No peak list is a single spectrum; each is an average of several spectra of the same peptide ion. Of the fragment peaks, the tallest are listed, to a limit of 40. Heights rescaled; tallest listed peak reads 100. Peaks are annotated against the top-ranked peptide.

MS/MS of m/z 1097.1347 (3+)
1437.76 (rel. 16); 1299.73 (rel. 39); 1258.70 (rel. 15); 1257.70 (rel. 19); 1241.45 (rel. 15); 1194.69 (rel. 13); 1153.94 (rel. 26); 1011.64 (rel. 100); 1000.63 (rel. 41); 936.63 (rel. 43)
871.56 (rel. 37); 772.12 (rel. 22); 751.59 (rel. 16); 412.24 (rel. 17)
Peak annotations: 871.56 is y7, 1000.63 is y8 +E, 1257.70 is y10 +EQ, 751.59 is y12(2+) +DE, 1299.73 is b11, 772.12 is b13(2+) +NE, 1241.45 is y20-17(2+), 1258.70 is y10 M+1
Peptide: DVYVEDAQHEINEMDDEEQEM[Oxidation]AIEHVR
How sure: low, 40%
Next best: DVYVEDAQHEINEM[Oxidation]DDEEQEMAIEHVR (very low, 15%); anything else (low, 45%)

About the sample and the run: The sample was taken from Zea mays. Ions fragmented via HCD. The fragment scans are low resolution (about ±0.5 m/z).